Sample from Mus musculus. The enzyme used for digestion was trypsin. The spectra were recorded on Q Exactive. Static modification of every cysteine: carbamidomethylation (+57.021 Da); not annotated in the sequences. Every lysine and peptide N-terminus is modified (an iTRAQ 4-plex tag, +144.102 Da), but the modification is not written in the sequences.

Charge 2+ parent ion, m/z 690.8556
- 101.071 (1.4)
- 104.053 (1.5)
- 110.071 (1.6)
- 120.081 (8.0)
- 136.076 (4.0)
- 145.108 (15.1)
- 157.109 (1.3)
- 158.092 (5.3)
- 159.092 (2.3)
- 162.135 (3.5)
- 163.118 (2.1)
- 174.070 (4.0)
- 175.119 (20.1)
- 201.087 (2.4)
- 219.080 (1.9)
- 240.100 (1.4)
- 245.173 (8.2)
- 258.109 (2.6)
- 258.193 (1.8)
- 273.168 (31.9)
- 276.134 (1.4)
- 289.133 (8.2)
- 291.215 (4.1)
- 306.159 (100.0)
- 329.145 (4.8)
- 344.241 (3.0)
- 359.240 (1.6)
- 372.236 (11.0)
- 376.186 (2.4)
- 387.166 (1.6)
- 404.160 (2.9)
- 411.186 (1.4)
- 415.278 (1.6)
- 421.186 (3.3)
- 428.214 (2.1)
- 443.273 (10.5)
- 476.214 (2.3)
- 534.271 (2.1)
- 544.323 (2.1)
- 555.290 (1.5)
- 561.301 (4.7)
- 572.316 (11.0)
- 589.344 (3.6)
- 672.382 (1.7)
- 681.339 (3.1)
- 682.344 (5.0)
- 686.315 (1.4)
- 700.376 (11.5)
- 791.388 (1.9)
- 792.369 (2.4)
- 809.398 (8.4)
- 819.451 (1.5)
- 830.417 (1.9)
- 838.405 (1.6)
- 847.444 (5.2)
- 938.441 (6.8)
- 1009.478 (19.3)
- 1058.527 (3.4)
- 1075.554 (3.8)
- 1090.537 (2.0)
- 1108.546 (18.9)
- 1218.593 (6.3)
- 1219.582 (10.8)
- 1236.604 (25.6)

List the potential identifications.
QVAEQFLN[Deamidated]MR
ID confidence: 99%
Alternatives: none found

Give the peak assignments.
175.119	y1
306.159	y2
421.186	y3
534.271	y4
681.339	y5
809.398	y6
938.441	y7
1009.478	y8
1108.546	y9
273.168	b1
372.236	b2
443.273	b3
572.316	b4
700.376	b5
847.444	b6
1075.554	b8
157.109	y1-H2O
158.092	y1-NH3
289.133	y2-NH3
404.160	y3-NH3
792.369	y6-NH3
1090.537	y9-H2O
555.290	b4-NH3
830.417	b6-NH3
1058.527	b8-NH3
245.173	a1
344.241	a2
415.278	a3
544.323	a4
672.382	a5
819.451	a6
682.344	prec-NH3^2+
201.087	internal AE
240.100	internal EQ-H2O
258.109	internal EQ
276.134	internal QF
329.145	internal AEQ
376.186	internal FLN[Deamidated]
428.214	internal VAEQ
476.214	internal AEQF
101.071	imm. Q
104.053	imm. M
120.081	imm. F
145.108	cleaved tag

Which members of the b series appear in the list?
b1, b2, b3, b4, b5, b6 and b8.

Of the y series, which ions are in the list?
y1, y2, y3, y4, y5, y6, y7, y8 and y9.

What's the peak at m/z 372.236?
m/z 372.236 is due to b2, that is, the first 2 residues (QV), charge 1+.

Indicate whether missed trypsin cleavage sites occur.
Count: 0.